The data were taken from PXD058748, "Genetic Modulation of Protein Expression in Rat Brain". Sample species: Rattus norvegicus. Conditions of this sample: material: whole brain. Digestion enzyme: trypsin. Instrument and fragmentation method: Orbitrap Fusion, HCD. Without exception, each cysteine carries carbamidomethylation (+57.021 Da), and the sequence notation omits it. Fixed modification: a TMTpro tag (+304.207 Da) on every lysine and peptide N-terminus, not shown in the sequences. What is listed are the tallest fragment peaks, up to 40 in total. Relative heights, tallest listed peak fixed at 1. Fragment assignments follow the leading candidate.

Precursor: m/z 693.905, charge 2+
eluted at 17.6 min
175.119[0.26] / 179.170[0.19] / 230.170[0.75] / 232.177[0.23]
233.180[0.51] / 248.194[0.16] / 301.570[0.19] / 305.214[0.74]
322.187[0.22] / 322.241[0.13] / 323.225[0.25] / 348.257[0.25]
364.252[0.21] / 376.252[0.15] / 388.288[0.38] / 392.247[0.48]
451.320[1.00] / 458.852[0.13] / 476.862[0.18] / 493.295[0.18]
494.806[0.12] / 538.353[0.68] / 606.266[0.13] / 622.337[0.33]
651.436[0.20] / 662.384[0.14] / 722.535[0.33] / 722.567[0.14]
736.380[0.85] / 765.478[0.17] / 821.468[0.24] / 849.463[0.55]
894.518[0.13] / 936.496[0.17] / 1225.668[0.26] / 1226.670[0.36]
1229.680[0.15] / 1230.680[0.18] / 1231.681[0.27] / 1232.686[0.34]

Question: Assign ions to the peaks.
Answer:
y1 451.320
y2 538.353
y3 651.436
y4 765.478
y5 894.518
b1 392.247
b2 493.295
b3 622.337
b4 736.380
b5 849.463
b6 936.496
a1 364.252
a5 821.468
whole tag 305.214

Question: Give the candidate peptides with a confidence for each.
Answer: STENISK, near certain

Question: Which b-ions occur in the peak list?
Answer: b1, b2, b3, b4, b5 and b6.

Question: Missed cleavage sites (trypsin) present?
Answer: None were missed.

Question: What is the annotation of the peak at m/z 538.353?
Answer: The annotation at m/z 538.353 is y2, which stands for the last 2 residues (SK), charge 1+.